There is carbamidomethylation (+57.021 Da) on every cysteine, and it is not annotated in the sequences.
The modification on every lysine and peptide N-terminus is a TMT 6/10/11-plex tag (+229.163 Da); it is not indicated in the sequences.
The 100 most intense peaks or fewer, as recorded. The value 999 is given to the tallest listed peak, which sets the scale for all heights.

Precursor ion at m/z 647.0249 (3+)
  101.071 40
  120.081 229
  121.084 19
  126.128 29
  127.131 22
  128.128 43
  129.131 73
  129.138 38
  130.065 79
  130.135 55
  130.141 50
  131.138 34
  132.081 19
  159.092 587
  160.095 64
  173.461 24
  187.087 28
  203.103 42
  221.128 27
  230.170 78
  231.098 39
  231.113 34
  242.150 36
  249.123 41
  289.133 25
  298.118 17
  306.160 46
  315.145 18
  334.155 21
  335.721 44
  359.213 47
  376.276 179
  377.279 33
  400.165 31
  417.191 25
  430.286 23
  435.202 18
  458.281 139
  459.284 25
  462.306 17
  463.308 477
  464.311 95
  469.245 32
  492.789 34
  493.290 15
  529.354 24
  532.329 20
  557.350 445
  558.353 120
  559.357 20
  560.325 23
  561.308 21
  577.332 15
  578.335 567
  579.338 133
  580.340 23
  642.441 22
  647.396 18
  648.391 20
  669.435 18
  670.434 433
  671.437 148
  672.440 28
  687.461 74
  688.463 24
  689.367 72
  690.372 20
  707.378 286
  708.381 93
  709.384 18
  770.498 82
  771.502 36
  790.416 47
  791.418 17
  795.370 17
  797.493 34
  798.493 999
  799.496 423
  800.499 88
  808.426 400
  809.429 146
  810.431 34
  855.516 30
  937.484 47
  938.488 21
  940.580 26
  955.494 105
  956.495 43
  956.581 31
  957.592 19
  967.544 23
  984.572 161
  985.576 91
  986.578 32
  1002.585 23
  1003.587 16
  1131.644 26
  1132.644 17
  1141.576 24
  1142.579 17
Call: EVVLQWFTEN(deam)SK, probability 99%
Mods: deamidation on N10; Chemical formula: C84[13C]8H141N17[15N]2O26; Calculated monoisotopic mass: 1938.0504 Da; Bonds covered: 11 of 11; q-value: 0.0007; Precursor neutral mass: 1938.053 Da
Peak identities: 101.071 = immonium Q, 120.081 = immonium F, 121.084 = immonium F+i, 126.128 = reporter ion, 127.131 = reporter ion, 128.128 = reporter ion, 129.131 = reporter ion, 129.138 = reporter ion, 130.135 = reporter ion, 130.141 = reporter ion, 131.138 = reporter ion, 159.092 = immonium W, 160.095 = immonium W+i, 203.103 = int(TE-CO), 221.128 = int(FT-CO), 230.170 = cleaved tag, 231.098 = int(TE), 231.113 = int(FT-H2O), 242.150 = int(LQ), 249.123 = int(FT), 306.160 = int(WF-CO), 315.145 = int(QW), 334.155 = int(WF), 359.213 = b1, 376.276 = y1, 377.279 = y1+i, 417.191 = int(WFT-H2O), 430.286 = a2, 435.202 = int(WFT), 458.281 = b2, 459.284 = b2+i, 463.308 = y2, 464.311 = y2+i, 469.245 = y6-H2O^2, 529.354 = a3, 557.350 = b3, 558.353 = b3+i, 559.357 = b3+2i, 560.325 = y3-H2O, 561.308 = y3-NH3, 578.335 = y3, 579.338 = y3+i, 580.340 = y3+2i, 642.441 = a4, 670.434 = b4, 671.437 = b4+i, 672.440 = b4+2i, 689.367 = y4-H2O, 690.372 = y4-H2O+i, 707.378 = y4, 708.381 = y4+i, 709.384 = y4+2i, 770.498 = a5, 771.502 = a5+i, 790.416 = y5-H2O, 791.418 = y5-H2O+i, 798.493 = b5, 799.496 = b5+i, 800.499 = b5+2i, 808.426 = y5, 809.429 = y5+i, 810.431 = y5+2i, 937.484 = y6-H2O, 938.488 = y6-H2O+i, 955.494 = y6, 956.495 = y6+i, 956.581 = a6, 957.592 = a6+i, 967.544 = b6-NH3, 984.572 = b6, 985.576 = b6+i, 986.578 = b6+2i, 1131.644 = b7, 1132.644 = b7+i, 1141.576 = y7, 1142.579 = y7+i

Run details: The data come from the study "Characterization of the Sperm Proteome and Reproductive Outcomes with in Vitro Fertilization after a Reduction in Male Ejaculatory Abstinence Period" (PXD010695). In terms of species, the sample is from Homo sapiens. The digestion used trypsin. MS instrument: Orbitrap Fusion | fragmentation: HCD.